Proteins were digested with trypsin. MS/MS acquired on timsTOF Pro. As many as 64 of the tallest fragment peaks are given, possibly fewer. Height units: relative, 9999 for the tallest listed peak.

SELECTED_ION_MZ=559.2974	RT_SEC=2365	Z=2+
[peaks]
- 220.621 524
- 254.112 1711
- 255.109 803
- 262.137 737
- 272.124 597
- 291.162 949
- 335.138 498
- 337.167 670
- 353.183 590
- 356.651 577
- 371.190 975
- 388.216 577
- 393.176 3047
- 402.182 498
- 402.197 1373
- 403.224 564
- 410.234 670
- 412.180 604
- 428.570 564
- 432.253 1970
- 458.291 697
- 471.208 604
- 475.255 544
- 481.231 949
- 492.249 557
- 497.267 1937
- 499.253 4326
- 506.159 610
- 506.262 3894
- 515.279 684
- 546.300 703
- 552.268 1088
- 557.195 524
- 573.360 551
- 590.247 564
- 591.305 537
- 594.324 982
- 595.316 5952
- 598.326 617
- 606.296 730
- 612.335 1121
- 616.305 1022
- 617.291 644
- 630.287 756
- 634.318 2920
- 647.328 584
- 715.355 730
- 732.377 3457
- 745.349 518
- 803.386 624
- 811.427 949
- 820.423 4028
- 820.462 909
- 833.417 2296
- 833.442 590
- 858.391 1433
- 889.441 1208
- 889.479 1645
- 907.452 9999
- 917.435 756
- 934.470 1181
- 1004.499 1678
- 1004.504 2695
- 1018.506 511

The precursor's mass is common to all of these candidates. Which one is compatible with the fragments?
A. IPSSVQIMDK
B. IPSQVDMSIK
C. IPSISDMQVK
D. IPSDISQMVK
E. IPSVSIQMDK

Best fit: A

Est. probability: 0.99
Ion assignments: internal PSS-H2O (254.112); y_2+ (262.137); internal PSS (272.124); internal PSSV (371.190); y_3+ (393.176); y_7-NH3++ (402.197); internal PSSVQ (499.253); y_4+ (506.262); b_6-H2O+ (594.324); b_6-NH3+ (595.316); b_6+ (612.335); y_5-H2O+ (616.305); y_5-NH3+ (617.291); y_5+ (634.318); y_7-NH3+ (803.386); y_7+ (820.423); y_8-H2O+ (889.441); y_8+ (907.452); y_9+ (1004.504)